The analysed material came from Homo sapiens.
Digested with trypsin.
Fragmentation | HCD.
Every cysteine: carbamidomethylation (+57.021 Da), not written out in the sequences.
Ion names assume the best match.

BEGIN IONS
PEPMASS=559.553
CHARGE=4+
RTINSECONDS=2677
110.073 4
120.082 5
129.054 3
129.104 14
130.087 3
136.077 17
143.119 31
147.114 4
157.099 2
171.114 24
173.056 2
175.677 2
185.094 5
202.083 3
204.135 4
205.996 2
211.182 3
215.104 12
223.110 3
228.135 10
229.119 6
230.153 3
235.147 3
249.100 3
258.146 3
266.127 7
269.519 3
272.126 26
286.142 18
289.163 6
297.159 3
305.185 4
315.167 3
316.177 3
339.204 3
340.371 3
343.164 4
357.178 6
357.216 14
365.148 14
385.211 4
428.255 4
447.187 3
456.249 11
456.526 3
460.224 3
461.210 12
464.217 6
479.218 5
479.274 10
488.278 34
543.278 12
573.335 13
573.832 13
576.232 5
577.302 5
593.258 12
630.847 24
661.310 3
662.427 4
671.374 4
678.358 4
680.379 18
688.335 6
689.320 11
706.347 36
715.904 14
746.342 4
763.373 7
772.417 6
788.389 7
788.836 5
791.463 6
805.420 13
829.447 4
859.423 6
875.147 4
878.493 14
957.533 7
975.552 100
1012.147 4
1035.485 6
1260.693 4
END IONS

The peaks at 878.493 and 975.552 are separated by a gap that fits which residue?
Gap: 97.059 | Match: proline (P) | Residue mass: 97.053

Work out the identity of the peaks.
[(147.114, "y1+ +K"), (204.135, "y2+ +G"), (305.185, "y3+ +T"), (662.427, "y6+ +TKK"), (791.463, "y7+ +E"), (878.493, "y8+ +S"), (975.552, "y9+ +P"), (488.278, "y9++"), (573.335, "y11++ +GL"), (1260.693, "y12+ +D"), (630.847, "y12++"), (680.379, "y13++ +V"), (715.904, "y14++ +A"), (228.135, "b2+ +IN"), (315.167, "b3+ +S"), (577.302, "b5+ +YV"), (706.347, "b6+ +E"), (805.420, "b7+ +V"), (129.104, "y1-H2O+"), (130.087, "y1-NH3+"), (957.533, "y9-H2O+"), (479.274, "y9-H2O++"), (671.374, "y13-H2O++"), (297.159, "b3-H2O+"), (460.224, "b4-H2O+"), (461.210, "b4-NH3+"), (688.335, "b6-H2O+"), (689.320, "b6-NH3+"), (788.389, "b7-NH3+"), (859.423, "b8-NH3+"), (143.119, "internal VA-CO"), (157.099, "internal PS-CO"), (171.114, "internal VA"), (173.056, "internal DG"), (185.094, "internal PS"), (202.083, "internal NS"), (215.104, "internal VD"), (229.119, "internal VE"), (230.153, "internal TK"), (272.126, "internal VDG"), (286.142, "internal AVD"), (343.164, "internal AVDG"), (365.148, "internal NSY"), (385.211, "internal VAVD"), (464.217, "internal NSYV"), (479.218, "internal SYVE"), (543.278, "internal PSETK"), (136.077, "immonium Y"), (573.832, "y11++ isotope")]

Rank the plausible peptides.
INSYVEVAVDGLPSETKKTGK (prob. 0.99)

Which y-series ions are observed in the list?
y1, y2, y3, y6, y7, y8, y9, y11, y12, y13 and y14.